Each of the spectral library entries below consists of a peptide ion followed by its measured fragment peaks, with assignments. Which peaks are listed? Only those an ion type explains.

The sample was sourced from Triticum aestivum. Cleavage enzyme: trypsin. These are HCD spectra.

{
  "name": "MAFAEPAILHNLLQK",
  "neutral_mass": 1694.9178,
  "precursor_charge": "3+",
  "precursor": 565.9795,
  "peak_list": [[110.071, 12, "immonium H"], [120.081, 100, "immonium F"], [129.103, 29, "y1-H2O+"], [130.087, 12, "y1-NH3+"], [141.103, 9, "internal PA-CO"], [147.113, 23, "y1+"], [157.134, 6, "internal AI-CO"], [169.098, 23, "internal PA"], [173.092, 11, "internal AE-CO"], [175.090, 74, "a2+"], [185.129, 6, "internal AI"], [191.118, 38, "internal AF-CO"], [201.087, 16, "internal AE"], [203.085, 39, "b2+"], [219.114, 49, "internal AF"], [257.163, 9, "y2-H2O+"], [258.145, 12, "y2-NH3+"], [275.173, 9, "y2+"], [282.182, 15, "internal PAI"], [290.151, 12, "internal AFA"], [348.155, 7, "internal FAE"], [350.155, 11, "b3+"], [388.254, 6, "y3+"], [478.279, 10, "internal ILHN"], [489.810, 5, "y8++"], [573.855, 45, "y10++"], [615.387, 14, "y5+"], [629.373, 12, "y11-H2O++"], [646.373, 6, "internal PAILHN"], [752.443, 30, "y6+"], [865.529, 25, "y7+"], [978.611, 10, "y8+"], [1049.648, 7, "y9+"], [1146.702, 28, "y10+"]]
}
Probability: 99%